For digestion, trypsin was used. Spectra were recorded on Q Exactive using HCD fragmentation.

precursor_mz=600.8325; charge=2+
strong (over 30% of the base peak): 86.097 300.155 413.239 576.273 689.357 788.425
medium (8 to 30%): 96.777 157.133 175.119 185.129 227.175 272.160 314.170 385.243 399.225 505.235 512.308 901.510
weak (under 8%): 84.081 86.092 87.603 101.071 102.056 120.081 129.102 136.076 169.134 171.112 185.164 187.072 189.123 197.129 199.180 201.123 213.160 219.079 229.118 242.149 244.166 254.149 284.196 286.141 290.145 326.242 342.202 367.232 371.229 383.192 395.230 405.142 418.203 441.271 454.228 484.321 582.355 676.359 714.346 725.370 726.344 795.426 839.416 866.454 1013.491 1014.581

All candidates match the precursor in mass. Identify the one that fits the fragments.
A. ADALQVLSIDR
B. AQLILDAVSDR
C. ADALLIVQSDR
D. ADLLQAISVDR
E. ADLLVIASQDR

The answer is E. Per candidate, the matched b and y ions number 4 for A, 2 for B, 5 for C, 8 for D and 12 for E.

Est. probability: 0.99
Identified fragments:
175.12: y_1
290.15: y_2
418.20: y_3
505.24: y_4
576.27: y_5
689.36: y_6
788.43: y_7
901.51: y_8
187.07: b_2
300.16: b_3
413.24: b_4
512.31: b_5
395.23: b_4-H2O
272.16: a_3
385.24: a_4
157.13: internal IA-CO
185.13: internal IA
185.16: internal LV-CO
199.18: internal LL-CO
201.12: internal DL-CO
213.16: internal LV
227.18: internal LL
229.12: internal DL
284.20: internal VIA
326.24: internal LLV
342.20: internal DLL
371.23: internal VIAS
441.27: internal DLLV
86.10: imm. L/I
101.07: imm. Q